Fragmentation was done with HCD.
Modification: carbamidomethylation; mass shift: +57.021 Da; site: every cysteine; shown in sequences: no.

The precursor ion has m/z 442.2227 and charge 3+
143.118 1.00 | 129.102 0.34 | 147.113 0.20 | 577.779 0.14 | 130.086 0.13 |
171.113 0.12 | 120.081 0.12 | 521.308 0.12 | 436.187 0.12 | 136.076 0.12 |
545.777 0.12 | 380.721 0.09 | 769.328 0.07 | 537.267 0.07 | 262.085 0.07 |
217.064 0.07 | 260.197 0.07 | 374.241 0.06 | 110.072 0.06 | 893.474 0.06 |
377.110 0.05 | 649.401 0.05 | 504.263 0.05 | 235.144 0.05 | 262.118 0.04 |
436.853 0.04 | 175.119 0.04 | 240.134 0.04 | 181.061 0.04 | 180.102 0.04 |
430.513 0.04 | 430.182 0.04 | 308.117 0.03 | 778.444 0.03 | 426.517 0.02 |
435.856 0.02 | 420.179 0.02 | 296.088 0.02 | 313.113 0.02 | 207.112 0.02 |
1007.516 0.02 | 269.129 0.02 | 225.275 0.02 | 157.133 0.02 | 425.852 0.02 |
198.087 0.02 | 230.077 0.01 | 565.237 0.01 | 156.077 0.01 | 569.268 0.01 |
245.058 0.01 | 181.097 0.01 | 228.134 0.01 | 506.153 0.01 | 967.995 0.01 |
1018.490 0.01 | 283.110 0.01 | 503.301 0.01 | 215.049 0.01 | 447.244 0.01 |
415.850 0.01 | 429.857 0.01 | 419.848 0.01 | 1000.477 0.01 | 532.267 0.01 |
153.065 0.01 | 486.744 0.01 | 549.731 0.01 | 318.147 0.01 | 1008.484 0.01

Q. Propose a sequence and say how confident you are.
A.
  GIM(ox)NDEKFNLK, probability 0.99

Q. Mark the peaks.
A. 143.118 -> a2, 129.102 -> y1-H2O, 147.113 -> y1, 577.779 -> y9 2+, 130.086 -> y1-NH3, 171.113 -> b2, 120.081 -> F immonium, 521.308 -> y4, 545.777 -> y9-CH4SO 2+, 380.721 -> y6-H2O 2+, 262.085 -> internal M(ox)N, 260.197 -> y2, 374.241 -> y3, 893.474 -> y7, 377.110 -> internal M(ox)ND, 649.401 -> y5, 504.263 -> y8 2+, 262.118 -> internal FN, 778.444 -> y6, 1007.516 -> y8, 230.077 -> internal ND, 569.268 -> y9-NH3 2+, 228.134 -> internal NL, 506.153 -> internal M(ox)NDE, 503.301 -> y4-H2O, 447.244 -> y7 2+, 318.147 -> b3